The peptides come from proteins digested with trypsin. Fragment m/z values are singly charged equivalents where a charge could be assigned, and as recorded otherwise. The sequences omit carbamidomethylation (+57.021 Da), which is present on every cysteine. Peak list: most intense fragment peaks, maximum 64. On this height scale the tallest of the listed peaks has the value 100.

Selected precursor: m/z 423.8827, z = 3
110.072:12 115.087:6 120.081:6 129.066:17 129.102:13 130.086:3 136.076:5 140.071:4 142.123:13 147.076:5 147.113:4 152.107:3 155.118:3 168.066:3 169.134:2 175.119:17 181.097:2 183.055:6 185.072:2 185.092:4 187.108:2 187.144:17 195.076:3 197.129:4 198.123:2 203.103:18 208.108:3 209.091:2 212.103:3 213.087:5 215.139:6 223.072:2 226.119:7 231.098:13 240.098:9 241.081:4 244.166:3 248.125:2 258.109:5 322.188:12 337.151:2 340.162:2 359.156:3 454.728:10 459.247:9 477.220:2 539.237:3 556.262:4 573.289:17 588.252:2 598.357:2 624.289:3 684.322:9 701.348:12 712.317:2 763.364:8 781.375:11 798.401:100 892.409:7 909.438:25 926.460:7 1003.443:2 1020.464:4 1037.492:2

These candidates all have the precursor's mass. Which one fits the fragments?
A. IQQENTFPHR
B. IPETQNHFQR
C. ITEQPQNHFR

It's C: ITEQPQNHFR.

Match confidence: very strong, 99%
Ion assignments: 110.07 = immonium H; 120.08 = immonium F; 175.12 = y1; 187.14 = a2; 197.13 = b2-18; 198.12 = int QP-28; 203.10 = int TE-28; 213.09 = int TE-18; 215.14 = b2; 226.12 = int QP; 231.10 = int TE; 240.10 = int EQ-18; 258.11 = int EQ; 322.19 = y2; 340.16 = int PQN; 359.16 = int TEQ; 459.25 = y3; 477.22 = int PQNH; 556.26 = y4-17; 573.29 = y4; 624.29 = int PQNHF; 684.32 = y5-17; 701.35 = y5; 781.38 = y6-17; 798.40 = y6; 909.44 = y7-17; 926.46 = y7; 1037.49 = y8-18